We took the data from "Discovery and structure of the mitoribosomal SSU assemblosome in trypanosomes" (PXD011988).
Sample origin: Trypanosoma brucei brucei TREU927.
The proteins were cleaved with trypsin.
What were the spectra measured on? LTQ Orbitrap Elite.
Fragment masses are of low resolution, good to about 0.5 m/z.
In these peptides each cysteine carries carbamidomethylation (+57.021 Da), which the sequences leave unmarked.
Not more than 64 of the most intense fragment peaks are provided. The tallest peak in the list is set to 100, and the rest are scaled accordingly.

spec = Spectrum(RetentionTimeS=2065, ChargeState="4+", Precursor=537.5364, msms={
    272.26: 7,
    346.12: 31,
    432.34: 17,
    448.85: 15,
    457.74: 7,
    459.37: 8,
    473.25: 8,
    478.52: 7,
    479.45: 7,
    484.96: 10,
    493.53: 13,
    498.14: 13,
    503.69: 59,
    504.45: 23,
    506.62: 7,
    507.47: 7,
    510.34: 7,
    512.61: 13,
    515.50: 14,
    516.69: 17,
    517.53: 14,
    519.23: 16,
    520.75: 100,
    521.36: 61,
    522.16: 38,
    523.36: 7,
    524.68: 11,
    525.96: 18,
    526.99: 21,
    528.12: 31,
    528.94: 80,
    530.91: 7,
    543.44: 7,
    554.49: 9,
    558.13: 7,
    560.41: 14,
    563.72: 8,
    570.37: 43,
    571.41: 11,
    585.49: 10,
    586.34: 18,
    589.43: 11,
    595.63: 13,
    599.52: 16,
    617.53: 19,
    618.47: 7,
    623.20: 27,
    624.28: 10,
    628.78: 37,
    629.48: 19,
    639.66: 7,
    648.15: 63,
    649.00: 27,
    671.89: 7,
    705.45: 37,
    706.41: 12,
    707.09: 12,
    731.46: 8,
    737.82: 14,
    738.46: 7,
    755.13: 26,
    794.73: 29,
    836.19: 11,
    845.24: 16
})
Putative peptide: WFIQPGRHPNPSGLTLNGR 0.99
Formula: C97H147N31O25 | Matched intensity: 12% | Backbone bonds with an ion: 5 of 18 | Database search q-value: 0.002 | Source protein: Enoyl-CoA hydratase/isomerase domain-containing protein (Tb11.01.1910, Q383R4) | Species: Trypanosoma brucei | Neutral mass: 2146.116 Da | Residues whose order the peaks leave open: W1-N10, P11-G13, N17-R19
Annotated peaks:
- 346.12: y3
- 459.37: y4
- 457.74: y9++
- 617.53: b10++
- 737.82: b13++
- 794.73: b14++
- 845.24: b15++
- 560.41: y5 or b9++
- 563.72: y11++ or b15+++